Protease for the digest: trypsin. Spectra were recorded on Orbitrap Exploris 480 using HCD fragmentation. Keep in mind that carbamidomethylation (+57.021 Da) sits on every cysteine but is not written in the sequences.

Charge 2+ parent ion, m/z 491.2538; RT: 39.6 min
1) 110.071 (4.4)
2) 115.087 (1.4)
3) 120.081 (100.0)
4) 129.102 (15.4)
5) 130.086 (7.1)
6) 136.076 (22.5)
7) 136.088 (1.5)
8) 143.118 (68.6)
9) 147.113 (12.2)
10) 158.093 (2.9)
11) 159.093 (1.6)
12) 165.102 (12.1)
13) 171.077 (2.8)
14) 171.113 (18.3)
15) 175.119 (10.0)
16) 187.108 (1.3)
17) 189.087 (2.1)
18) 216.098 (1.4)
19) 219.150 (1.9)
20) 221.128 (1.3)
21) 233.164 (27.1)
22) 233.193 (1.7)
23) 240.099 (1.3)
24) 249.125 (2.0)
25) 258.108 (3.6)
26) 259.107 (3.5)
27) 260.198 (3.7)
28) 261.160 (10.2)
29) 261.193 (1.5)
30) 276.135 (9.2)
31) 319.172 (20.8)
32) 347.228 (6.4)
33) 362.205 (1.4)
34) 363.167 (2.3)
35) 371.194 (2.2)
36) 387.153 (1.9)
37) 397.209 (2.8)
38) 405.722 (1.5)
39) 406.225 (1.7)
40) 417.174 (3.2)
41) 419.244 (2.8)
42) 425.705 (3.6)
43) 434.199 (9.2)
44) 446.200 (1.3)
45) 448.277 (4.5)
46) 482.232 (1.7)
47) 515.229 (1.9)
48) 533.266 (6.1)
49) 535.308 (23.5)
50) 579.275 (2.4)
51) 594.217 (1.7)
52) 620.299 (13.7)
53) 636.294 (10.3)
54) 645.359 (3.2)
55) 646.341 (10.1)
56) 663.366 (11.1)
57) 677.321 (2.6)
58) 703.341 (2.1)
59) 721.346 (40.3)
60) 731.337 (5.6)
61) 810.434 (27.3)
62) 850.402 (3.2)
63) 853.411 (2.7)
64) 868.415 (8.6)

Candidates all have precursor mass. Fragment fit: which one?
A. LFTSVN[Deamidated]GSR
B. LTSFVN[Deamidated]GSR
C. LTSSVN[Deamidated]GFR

Selected: A, LFTSVN[Deamidated]GSR. How many b and y ions match? 9 for A, 5 for B and 2 for C.

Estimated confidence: almost certain
Peak annotations: y(1) 175.119; y(3) 319.172; y(4) 434.199; y(5) 533.266; y(6) 620.299; y(7) 721.346; y(8) 868.415; b(2) 261.160; b(3) 362.205; y(1)-NH3 158.093; y(4)-NH3 417.174; y(8)-H2O 850.402; y(8)-H2O++ 425.705; a(2) 233.164; internal TS-H2O 171.077; internal SV 187.108; internal TS 189.087; internal FT-CO 221.128; internal FT 249.125; F immonium 120.081